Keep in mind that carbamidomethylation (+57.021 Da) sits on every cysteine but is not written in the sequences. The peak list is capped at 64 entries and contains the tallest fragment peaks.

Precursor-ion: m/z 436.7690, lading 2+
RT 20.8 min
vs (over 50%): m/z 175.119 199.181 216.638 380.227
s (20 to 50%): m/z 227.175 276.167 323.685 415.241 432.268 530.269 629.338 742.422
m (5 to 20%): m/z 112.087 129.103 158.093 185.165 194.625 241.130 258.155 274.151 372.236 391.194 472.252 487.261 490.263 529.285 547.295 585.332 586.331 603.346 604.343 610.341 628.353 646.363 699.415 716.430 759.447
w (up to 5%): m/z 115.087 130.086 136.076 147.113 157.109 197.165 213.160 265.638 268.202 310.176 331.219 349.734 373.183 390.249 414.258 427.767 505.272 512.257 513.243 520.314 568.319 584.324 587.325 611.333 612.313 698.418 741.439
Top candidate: LLVDTRR, 99%
Chemical formula: C37H69N13O11
Calculated mass: 871.5240 Da
Error: -0.6 ppm
Share of listed intensity explained: 66%
Measured neutral mass: 871.523 Da
Fragment assignments:
  112.087 imm. R-17
  157.109 y(1)-18
  158.093 y(1)-17
  175.119 y(1)
  185.165 int(LV-28)
  199.181 a(2)
  213.160 int(LV)
  227.175 b(2)
  258.155 int(TR)
  265.638 y(4)-17(2+)
  274.151 y(4)(2+)
  323.685 y(5)(2+)
  331.219 y(2)
  373.183 int(DTR)
  380.227 y(6)(2+)
  414.258 y(3)-18
  415.241 y(3)-17
  427.767 parent-18(2+)
  432.268 y(3)
  472.252 int(VDTR)
  529.285 y(4)-18
  530.269 y(4)-17
  547.295 y(4)
  628.353 y(5)-18
  629.338 y(5)-17
  646.363 y(5)
  698.418 b(6)
  741.439 y(6)-18
  742.422 y(6)-17
  759.447 y(6)

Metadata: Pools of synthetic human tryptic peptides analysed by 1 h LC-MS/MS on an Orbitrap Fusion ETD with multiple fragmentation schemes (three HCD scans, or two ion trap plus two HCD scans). Sample details: run type: standard. Peptide fragmentation: HCD. Material: synthetic peptides.